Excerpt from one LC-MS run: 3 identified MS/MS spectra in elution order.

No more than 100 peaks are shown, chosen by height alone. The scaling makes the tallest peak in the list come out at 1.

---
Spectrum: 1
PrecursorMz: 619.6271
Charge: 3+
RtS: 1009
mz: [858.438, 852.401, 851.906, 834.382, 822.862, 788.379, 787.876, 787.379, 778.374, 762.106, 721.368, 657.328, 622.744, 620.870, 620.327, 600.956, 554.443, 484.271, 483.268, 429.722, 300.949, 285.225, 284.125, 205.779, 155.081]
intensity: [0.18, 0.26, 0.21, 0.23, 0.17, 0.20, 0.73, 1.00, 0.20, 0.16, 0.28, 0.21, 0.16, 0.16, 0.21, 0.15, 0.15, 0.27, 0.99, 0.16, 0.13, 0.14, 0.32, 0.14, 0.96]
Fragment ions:
483.268 → y5
721.368 → y7
858.438 → y8
429.722 → y8(2+)
787.379 → y16(2+)
851.906 → y17(2+)
155.081 → b2
284.125 → b3
657.328 → y13-NH3(2+)
778.374 → y16-H2O(2+)
484.271 → y5 M+1
787.876 → y16(2+) M+1
788.379 → y16(2+) M+2
852.401 → y17(2+) M+1
Possible sequences: {"GPEGGEQTTAAHTHPGPGR": 0.90}
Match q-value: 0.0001; Protein match: RNA recognition motif-containing protein (TGGT1_265250, S7UGW5); Position in protein: 677-695

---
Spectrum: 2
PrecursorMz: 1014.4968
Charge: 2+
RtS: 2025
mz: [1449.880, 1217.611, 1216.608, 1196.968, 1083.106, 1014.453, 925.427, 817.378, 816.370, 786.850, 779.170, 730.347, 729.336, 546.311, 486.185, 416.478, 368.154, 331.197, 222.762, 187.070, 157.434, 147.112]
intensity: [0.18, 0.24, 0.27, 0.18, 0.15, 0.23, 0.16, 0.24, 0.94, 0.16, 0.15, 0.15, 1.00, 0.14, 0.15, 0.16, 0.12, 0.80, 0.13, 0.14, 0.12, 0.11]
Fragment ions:
147.112 → y1
331.197 → y3
729.336 → y7
816.370 → y8
1216.608 → y12
187.070 → internal-GE
817.378 → y8 M+1
1217.611 → y12 M+1
Possible sequences: {"LGEQQQQSLSISPADDPSK": 0.90}
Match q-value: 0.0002; Protein match: Vacuolar transporter chaperone VTC2 (TGGT1_298630, S7ULP3); Position in protein: 317-335

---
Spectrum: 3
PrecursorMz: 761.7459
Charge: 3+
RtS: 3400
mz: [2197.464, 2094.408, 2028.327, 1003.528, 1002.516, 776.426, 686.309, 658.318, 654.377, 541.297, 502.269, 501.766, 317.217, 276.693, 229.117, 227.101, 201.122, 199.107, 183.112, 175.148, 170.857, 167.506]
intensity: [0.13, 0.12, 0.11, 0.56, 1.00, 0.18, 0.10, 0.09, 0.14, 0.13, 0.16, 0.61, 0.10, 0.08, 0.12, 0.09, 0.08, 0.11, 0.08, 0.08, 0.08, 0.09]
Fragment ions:
317.217 → y3
776.426 → y7
1002.516 → y9
501.766 → y9(2+)
229.117 → b2
541.297 → b5
654.377 → b6
201.122 → a2
199.107 → internal-PE-CO
227.101 → internal-PE
686.309 → internal-PESSWV
502.269 → y9(2+) M+1
Possible sequences: {"EVAQLLLEQSGIPESSWVIGK": 0.90}
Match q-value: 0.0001; Protein match: Myosin-B/C (O00936); Position in protein: 742-762

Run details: Sample from Toxoplasma gondii GT1. Proteolysis was carried out with trypsin. Instrument for these spectra: Q Exactive Plus.